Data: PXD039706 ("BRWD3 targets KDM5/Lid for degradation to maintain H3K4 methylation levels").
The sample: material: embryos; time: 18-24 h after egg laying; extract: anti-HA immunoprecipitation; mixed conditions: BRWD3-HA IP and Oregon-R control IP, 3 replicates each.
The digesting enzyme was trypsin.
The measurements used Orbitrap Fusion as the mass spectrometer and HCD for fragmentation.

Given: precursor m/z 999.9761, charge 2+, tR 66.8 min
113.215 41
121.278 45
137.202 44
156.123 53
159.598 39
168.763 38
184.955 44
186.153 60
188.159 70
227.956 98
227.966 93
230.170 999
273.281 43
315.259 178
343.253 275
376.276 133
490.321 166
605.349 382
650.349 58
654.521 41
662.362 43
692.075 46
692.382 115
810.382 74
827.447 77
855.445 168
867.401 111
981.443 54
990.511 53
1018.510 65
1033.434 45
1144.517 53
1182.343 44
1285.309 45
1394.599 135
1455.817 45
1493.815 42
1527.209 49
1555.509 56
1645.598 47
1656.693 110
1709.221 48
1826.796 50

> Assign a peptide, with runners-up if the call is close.
[TMT6plex]-IFDSYYNGC[Carbamidomethyl]C[Carbamidomethyl]NK[TMT6plex] (99%)

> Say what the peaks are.
230.170 → tag ion
315.259 → a1
343.253 → b1
376.276 → y1
490.321 → b2
605.349 → b3
650.349 → y3
692.382 → b4
810.382 → y4
827.447 → a5
855.445 → b5
867.401 → y5
981.443 → y6
990.511 → a6
1018.510 → b6
1144.517 → y7
1394.599 → y9
1656.693 → y11

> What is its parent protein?
BcDNA.GH08860 (Tps1, Q9Y119), residues 107 to 118.

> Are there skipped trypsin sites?
None.

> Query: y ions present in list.
y1, y3, y4, y5, y6, y7, y9 and y11.

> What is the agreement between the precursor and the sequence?
The error is -0.2 ppm, given a calculated m/z of 999.9763.